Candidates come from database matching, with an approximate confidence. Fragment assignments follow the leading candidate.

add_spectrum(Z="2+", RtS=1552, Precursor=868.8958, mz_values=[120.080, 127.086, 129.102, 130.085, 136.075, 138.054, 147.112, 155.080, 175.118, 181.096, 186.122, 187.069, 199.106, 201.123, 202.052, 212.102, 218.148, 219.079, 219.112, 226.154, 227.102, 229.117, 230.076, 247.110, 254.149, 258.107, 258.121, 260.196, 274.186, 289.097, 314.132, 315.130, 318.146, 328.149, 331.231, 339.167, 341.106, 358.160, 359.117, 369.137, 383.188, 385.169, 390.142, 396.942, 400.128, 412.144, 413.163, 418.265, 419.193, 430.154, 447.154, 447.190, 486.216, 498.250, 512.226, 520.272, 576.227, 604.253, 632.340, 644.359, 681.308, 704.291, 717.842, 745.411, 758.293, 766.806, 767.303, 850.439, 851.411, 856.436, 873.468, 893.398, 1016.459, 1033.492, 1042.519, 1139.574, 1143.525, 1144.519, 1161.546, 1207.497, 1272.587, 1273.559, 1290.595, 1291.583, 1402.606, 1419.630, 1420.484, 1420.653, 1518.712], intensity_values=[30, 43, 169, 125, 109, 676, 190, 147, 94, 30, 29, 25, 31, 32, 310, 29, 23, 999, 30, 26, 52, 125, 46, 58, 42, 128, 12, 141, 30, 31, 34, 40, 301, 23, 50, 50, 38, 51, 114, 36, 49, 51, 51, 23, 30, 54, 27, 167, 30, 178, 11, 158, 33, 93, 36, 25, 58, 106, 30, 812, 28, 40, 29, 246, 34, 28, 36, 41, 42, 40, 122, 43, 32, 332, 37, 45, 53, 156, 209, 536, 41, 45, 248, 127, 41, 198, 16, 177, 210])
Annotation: 147.112 is y1 | 260.196 is y2 | 331.231 is y3 | 418.265 is y4 | 644.359 is y6 | 745.411 is y7 | 873.468 is y8 | 1033.492 is y9 | 1161.546 is y10 | 1290.595 is y11 | 1419.630 is y12 | 1518.712 is y13 | 219.079 is b2 | 318.146 is b3 | 447.190 is b4 | 576.227 is b5 | 704.291 is b6 | 129.102 is y1-H2O | 130.085 is y1-NH3 | 856.436 is y8-NH3 | 1016.459 is y9-NH3 | 1143.525 is y10-H2O | 1144.519 is y10-NH3 | 1272.587 is y11-H2O | 1273.559 is y11-NH3 | 1402.606 is y12-NH3 | 155.080 is b2-CH4SO | 254.149 is b3-CH4SO | 383.188 is b4-CH4SO | 419.193 is a4 | 181.096 is internal TP-H2O | 199.106 is internal TP | 201.123 is internal VE-CO | 227.102 is internal PE | 229.117 is internal VE | 247.110 is internal M[Oxidation]V | 258.107 is internal EQ | 289.097 is internal QC[Carbamidomethyl] | 314.132 is internal PES | 328.149 is internal TPE | 358.160 is internal VEE | 385.169 is internal PESA | 390.142 is internal C[Carbamidomethyl]QT | 486.216 is internal VEEQ | 498.250 is internal PESAL
Candidate peptides:
* AM[Oxidation]VEEQC[Carbamidomethyl]QTPESALK (high, 99%)
Molecular formula: C70H117N19O28S2; Calculated monoisotopic mass: 1735.7757 Da; Intensity explained: 64%; Cleavages seen: 12 of 14; Protein: very-long-chain (3R)-3-hydroxyacyl-CoA dehydratase (PHATRDRAFT_44831, B7FVT1); Position in protein: 280-294; Protein's organism: Phaeodactylum tricornutum; Neutral mass: 1735.777 Da; Order not shown by the fragments: A1-M2, P10-E11

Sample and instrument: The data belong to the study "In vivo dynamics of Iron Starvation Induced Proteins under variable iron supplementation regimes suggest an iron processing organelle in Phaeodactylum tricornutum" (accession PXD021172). Taxon: Phaeodactylum tricornutum. Sample conditions: material: cells. Digestion protease: trypsin. Instrument of acquisition: Q Exactive Plus.